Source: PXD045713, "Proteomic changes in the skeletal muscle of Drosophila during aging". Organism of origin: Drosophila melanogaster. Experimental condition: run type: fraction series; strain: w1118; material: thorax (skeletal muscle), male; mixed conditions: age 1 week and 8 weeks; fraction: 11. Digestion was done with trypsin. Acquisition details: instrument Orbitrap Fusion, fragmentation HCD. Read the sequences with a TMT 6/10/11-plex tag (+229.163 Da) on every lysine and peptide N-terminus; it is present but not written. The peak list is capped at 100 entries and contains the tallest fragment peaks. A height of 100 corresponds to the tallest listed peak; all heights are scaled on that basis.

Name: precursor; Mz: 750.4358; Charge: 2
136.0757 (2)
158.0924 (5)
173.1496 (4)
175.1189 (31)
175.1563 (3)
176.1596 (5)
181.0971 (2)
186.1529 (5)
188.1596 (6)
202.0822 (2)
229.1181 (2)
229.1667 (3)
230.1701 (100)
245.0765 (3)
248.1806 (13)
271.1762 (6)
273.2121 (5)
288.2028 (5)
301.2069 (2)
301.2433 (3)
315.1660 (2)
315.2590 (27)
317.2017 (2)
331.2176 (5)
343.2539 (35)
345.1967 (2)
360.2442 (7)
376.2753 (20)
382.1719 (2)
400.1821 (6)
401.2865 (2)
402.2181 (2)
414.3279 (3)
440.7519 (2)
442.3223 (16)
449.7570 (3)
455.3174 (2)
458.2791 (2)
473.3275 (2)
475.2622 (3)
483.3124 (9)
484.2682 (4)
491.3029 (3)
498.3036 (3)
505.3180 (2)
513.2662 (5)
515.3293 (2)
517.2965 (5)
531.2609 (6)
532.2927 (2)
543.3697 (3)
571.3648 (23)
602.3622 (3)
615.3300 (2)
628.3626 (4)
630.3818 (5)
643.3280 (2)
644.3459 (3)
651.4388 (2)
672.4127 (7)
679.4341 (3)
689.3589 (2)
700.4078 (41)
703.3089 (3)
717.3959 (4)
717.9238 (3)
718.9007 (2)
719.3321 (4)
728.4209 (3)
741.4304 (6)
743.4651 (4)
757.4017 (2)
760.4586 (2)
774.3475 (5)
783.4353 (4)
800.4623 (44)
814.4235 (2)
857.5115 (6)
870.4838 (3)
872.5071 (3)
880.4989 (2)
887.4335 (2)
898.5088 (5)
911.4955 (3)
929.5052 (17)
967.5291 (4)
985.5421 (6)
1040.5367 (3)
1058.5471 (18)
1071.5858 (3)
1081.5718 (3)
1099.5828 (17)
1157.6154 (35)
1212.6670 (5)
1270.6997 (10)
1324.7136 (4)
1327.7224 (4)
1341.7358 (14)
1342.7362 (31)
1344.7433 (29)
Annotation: 175.1189 is y(1) +R | 288.2028 is y(2) +I | 401.2865 is y(3) +I | 515.3293 is y(4) +N | 602.3622 is y(5) +S | 800.4623 is y(7) +PT | 929.5052 is y(8) +E | 1058.5471 is y(9) +E | 1157.6154 is y(10) +V | 343.2539 is b(1) +I | 442.3223 is b(2) +V | 571.3648 is b(3) +E | 700.4078 is b(4) +E | 898.5088 is b(6) +PT | 985.5421 is b(7) +S | 1099.5828 is b(8) +N | 1212.6670 is b(9) +I | 158.0924 is y(1)-NH3 | 271.1762 is y(2)-NH3 | 498.3036 is y(4)-NH3 | 783.4353 is y(7)-NH3 | 911.4955 is y(8)-H2O | 1040.5367 is y(9)-H2O | 880.4989 is b(6)-H2O | 967.5291 is b(7)-H2O | 1081.5718 is b(8)-H2O | 315.2590 is a(1) | 414.3279 is a(2) | 543.3697 is a(3) | 672.4127 is a(4) | 1071.5858 is a(8) | 741.4304 is p-H2O^2 | 202.0822 is int SN | 229.1181 is int VE | 315.1660 is int SNI | 400.1821 is int PTSN | 513.2662 is int PTSNI | 230.1701 is whole tag
First choice: IVEEPTSNIIR, very high
Chemical formula: C63[13C]4H115N16[15N]O21
Precursor mass error: +0.8 ppm
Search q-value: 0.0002
Species: Drosophila melanogaster
Observed mass: 1498.857 Da
Stretches of unproven order: P5-T6